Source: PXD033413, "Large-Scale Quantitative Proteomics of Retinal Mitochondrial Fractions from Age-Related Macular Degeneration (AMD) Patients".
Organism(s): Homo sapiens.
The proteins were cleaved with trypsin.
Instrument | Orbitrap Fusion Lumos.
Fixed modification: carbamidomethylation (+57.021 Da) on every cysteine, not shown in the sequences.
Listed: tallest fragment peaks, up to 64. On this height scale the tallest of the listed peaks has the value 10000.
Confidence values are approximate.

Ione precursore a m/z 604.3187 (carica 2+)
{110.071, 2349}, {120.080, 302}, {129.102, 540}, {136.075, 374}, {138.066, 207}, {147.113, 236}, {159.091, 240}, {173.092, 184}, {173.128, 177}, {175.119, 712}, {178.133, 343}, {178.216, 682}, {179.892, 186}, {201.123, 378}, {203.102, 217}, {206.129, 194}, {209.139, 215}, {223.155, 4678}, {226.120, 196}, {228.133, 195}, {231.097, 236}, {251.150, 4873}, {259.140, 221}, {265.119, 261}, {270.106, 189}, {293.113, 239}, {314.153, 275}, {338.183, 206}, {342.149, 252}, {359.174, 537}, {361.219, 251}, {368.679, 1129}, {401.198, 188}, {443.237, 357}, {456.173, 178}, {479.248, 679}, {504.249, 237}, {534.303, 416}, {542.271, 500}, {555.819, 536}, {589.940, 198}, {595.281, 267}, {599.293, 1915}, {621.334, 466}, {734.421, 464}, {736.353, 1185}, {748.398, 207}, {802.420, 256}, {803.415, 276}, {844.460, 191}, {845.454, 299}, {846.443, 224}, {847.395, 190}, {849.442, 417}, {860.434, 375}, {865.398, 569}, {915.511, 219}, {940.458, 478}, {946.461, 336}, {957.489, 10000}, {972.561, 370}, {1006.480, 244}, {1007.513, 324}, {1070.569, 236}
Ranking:
1) HLPGVNFPGNR (0.99)
Molecular formula: C54H82N18O14 | Intensity explained: 57% | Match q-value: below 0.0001 | Protein match: Protein O-mannosyl-transferase TMEM260 (TMEM260, Q9NX78) | Protein positions: 480-490 | Protein's organism: Homo sapiens | Stretches of unproven order: V5-F7, P8-N10
Annotation:
  175.12 y1
  443.24 y4
  803.42 y7
  860.43 y8
  957.49 y9
  479.25 y9(2+)
  1070.57 y10
  251.15 b2
  940.46 y9-17
  223.16 a2
  110.07 imm. H
  120.08 imm. F
Further peaks fit a co-eluting peptide: EASADLSPYVR [z=2] - y4 534.30, y5 621.33, y6 734.42, y7 849.44, y9 1007.51